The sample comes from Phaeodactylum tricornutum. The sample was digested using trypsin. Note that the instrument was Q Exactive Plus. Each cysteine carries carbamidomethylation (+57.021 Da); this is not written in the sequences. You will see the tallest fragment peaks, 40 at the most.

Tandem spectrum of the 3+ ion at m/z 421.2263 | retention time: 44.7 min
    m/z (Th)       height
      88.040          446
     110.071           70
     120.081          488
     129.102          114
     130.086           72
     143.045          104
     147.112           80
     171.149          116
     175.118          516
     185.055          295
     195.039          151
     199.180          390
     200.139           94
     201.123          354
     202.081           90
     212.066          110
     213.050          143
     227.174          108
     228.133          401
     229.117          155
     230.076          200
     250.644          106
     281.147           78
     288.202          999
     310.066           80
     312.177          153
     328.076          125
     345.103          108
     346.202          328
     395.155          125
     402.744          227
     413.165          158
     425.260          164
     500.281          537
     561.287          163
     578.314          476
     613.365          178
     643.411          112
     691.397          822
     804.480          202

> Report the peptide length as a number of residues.
Residue count: 10.

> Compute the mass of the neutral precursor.
Neutral mass: 1260.657 Da; formula: (m/z − 1.00728) × 3.

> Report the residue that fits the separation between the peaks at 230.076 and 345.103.
Gap 115.027: aspartate (D), residue mass 115.027.

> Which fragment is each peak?
175.118 is y1, 312.177 is y2, 425.260 is y3, 578.314 is y4, 691.397 is y5, 346.202 is y5++, 804.480 is y6, 402.744 is y6++, 230.076 is b2, 345.103 is b3, 561.287 is y4-NH3, 281.147 is y4-NH3++, 212.066 is b2-H2O, 213.050 is b2-NH3, 328.076 is b3-NH3, 88.040 is a1, 202.081 is a2, 199.180 is int LI-CO, 201.123 is int DL-CO, 227.174 is int LI, 229.117 is int DL, 110.071 is H immonium

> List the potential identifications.
DNDLILH(+15.99)LHR [high]

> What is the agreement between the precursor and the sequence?
By calculation the m/z is 421.2264, which means an error of -0.3 ppm.

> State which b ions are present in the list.
b2 and b3.